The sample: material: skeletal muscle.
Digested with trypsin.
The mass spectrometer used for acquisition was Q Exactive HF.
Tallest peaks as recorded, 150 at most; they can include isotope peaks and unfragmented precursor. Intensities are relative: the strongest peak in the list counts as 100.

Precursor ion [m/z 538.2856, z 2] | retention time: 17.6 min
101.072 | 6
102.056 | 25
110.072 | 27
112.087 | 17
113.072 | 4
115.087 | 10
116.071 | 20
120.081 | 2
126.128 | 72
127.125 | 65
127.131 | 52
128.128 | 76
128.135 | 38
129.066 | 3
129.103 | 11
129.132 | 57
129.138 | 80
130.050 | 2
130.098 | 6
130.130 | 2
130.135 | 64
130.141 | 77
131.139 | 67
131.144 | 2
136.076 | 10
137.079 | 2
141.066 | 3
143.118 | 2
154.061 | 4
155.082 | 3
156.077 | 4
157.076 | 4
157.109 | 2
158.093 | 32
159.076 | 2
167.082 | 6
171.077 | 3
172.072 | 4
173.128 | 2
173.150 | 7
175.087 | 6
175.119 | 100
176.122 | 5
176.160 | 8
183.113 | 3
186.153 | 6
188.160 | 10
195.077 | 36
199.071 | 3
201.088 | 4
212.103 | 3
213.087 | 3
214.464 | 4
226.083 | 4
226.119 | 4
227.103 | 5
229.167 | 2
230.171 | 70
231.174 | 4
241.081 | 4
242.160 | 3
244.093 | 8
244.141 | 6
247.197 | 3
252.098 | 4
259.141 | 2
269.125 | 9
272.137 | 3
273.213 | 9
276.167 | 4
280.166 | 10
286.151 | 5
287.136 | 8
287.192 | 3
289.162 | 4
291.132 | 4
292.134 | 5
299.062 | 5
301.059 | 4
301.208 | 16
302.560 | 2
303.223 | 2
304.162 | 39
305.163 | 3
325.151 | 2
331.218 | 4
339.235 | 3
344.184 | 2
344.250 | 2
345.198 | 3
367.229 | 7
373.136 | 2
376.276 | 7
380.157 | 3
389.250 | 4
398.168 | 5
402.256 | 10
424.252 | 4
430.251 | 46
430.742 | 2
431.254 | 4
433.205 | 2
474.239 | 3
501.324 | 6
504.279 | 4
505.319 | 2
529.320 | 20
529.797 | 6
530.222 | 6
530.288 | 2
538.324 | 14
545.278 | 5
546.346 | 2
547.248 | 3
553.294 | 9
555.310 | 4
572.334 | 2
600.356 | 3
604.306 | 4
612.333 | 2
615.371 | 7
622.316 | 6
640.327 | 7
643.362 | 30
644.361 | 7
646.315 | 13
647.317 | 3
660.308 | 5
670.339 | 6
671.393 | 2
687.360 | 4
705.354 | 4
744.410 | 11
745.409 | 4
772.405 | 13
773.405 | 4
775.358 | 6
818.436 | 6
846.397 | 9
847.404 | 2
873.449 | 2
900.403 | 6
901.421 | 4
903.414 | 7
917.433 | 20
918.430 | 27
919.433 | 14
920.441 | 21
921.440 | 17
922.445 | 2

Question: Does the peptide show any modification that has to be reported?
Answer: Yes, the peptide has a TMT 6/10/11-plex tag on the N-terminus.

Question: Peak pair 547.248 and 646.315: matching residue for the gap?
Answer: Gap 99.067: valine (V), residue mass 99.068.

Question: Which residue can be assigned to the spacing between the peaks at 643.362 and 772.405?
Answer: The peaks are 129.043 apart, matching glutamate (E) with residue mass 129.043.

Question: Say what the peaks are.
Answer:
175.119,y1
129.138,tag reporter
130.141,tag reporter
128.128,tag reporter
126.128,tag reporter
230.171,tag ion
131.139,tag reporter
127.125,tag reporter
130.135,tag reporter
129.132,tag reporter
127.131,tag reporter
430.251,b2
304.162,y2
128.135,tag reporter
158.093,y1-NH3
643.362,b4
102.056,Imm-E
529.320,b3
112.087,Imm-R-NH3
301.208,b1
646.315,y5
772.405,b5
744.410,a5
402.256,a2
273.213,a1
287.136,y2-NH3
644.361,b4 13C
615.371,a4
501.324,a3
530.222,y4-NH3
775.358,y6
176.122,y1 13C
286.151,y2-H2O
231.174,tag ion 13C
431.254,b2 13C
773.405,b5 13C
745.409,a5 13C
305.163,y2 13C
547.248,y4
647.317,y5 13C
131.144,tag reporter
373.136,int NEE
157.109,y1-H2O
433.205,y3
130.130,tag reporter

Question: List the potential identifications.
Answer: [TMT6plex]-AEVNEER
Probability: 99%

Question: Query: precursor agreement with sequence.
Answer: Expected m/z 538.2827; deviation +5.4 ppm.

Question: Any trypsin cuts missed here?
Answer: No missed cleavages.